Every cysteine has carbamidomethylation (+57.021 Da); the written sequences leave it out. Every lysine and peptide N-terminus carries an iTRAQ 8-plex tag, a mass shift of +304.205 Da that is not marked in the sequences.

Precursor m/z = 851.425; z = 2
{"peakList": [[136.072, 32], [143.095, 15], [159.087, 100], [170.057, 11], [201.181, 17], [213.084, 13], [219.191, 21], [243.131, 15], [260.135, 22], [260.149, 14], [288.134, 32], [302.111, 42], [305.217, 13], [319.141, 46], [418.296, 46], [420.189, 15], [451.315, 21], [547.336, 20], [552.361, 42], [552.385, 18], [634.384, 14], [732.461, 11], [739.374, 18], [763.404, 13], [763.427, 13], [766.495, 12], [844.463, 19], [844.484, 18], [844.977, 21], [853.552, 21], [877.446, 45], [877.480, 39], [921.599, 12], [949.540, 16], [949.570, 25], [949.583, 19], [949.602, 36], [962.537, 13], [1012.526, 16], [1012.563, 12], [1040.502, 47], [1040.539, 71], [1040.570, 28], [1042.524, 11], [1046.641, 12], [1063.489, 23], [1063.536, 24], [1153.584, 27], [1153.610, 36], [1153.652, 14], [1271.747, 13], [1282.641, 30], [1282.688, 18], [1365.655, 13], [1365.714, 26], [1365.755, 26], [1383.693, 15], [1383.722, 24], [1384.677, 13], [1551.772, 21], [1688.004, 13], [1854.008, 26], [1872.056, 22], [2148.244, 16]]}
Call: IESEGGYIETWN (prob. 50%); LESEGGYIETWN (prob. 50%)
These differ only by I and L, which have the same mass.
Measured neutral mass: 1700.835 Da
Fragment assignments under the best match: 319.141 (y2), 420.189 (y3), 418.296 (b1), 547.336 (b2), 634.384 (b3), 763.404 (b4), 877.446 (b6), 1040.502 (b7), 1153.610 (b8), 1282.641 (b9), 1383.693 (b10), 302.111 (y2-NH3), 1551.772 (b11-H2O), 1012.526 (a7)

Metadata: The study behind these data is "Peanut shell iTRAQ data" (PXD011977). Sample from Arachis hypogaea. Conditions of this sample: run type: fraction series; material: shell; extract: high-pH reversed-phase peptide fraction; itraq channels: mixed treatment conditions. Cleavage enzyme: trypsin. Acquisition instrument: TripleTOF 5600.